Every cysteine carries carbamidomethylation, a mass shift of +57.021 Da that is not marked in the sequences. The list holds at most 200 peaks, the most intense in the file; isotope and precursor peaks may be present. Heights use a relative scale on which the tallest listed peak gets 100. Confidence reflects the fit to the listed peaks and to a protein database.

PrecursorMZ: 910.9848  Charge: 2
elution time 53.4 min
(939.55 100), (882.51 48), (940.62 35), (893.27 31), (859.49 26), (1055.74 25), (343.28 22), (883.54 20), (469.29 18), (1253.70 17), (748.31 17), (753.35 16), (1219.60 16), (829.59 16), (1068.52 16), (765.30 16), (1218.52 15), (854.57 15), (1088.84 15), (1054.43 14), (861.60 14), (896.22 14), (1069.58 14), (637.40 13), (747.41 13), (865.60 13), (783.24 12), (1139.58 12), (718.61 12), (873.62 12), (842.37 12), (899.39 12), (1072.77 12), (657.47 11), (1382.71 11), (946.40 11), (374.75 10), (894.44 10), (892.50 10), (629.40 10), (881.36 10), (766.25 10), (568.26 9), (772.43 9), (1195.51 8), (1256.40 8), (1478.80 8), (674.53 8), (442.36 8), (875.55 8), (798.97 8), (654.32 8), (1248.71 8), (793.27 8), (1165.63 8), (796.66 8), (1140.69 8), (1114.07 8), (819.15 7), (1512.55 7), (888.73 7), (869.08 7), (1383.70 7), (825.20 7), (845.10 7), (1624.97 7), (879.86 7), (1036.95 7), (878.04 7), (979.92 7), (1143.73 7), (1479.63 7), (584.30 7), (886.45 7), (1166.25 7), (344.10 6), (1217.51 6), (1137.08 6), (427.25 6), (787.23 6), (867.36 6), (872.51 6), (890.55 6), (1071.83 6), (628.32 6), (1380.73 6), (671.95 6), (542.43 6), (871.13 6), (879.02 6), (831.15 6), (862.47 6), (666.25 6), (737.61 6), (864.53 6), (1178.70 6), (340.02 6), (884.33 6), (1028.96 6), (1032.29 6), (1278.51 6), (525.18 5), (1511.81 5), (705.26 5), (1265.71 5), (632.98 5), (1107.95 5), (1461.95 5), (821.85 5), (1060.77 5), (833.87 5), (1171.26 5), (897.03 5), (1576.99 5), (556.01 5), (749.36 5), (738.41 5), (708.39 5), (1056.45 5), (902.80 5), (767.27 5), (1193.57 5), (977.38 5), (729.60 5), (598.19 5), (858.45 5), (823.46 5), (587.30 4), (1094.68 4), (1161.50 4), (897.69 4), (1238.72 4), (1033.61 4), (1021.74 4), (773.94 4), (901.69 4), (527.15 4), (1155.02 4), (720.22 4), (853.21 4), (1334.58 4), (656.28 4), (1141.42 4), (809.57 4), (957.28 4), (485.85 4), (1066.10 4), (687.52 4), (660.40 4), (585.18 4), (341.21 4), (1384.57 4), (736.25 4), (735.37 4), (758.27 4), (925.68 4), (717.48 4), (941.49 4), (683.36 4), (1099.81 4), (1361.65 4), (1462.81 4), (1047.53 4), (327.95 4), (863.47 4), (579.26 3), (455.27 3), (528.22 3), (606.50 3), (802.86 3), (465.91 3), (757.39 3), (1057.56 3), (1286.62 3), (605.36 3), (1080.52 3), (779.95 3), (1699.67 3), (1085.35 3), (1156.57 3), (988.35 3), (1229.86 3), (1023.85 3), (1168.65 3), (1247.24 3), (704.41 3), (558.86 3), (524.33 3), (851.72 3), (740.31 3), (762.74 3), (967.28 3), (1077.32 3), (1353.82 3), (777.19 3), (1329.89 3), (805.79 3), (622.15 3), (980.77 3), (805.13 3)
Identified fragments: y3 +PAR (343.28) | y4 +V (442.36) | y8 (842.37) | y9 +P (939.55) | y10 +E (1068.52) | y11 +A (1139.58) | y12 +N (1253.70) | y13 +E (1382.71) | y14 +E (1511.81) | y16^2 +PL (861.60) | b5 (568.26) | b7 +NA (753.35) | b8 +E (882.51) | b11 +PGE (1165.63) | b14 +ITV (1478.80) | y14-H2O^2 (747.41) | b7-H2O (735.37) | b8-H2O (864.53) | b13-H2O (1361.65) | b8 M+1 (883.54) | y9 M+1 (940.62) | y10 M+1 (1069.58) | y11 M+1 (1140.69) | y13 M+1 (1383.70) | b14 M+1 (1479.63)
Proposed peptide: VPLEENAEPGEITVPAR, 0.99
PTMs: none
Calculated mass: 1819.9316 Da
Intensity explained: 27%
Residues the ladder does not order: P2-L3, G10-E11, I12-T13, P15-R17

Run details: Recorded for this sample: organism: Azotobacter chroococcum; strain: NCIMB 8003; material: cells. Enzyme: trypsin. Instrument used: Orbitrap Fusion. Fragmentation used: CID. The fragment scans are low resolution (about ±0.5 m/z).